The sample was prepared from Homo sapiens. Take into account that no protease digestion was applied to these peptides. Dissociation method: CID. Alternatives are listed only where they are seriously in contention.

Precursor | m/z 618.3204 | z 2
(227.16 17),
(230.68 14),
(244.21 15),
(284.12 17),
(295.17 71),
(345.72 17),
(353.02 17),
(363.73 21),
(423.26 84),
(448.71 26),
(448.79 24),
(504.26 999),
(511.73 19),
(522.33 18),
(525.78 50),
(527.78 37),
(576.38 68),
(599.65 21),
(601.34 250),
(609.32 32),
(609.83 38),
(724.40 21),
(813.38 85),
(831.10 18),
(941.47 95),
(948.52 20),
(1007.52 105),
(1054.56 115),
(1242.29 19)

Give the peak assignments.
mz,ion
295.17,y2
423.26,y3
522.33,y4
724.40,y6
1007.52,y9
504.26,y9++
813.38,b8
941.47,b9
1054.56,b10
527.78,b10++
609.32,precursor-H2O++

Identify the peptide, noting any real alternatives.
DIPGEAMVKLY - 99%

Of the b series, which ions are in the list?
b8, b9 and b10.

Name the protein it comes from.
Casein kinase II subunit beta (CSNK2B, P67870), residues 126 to 136.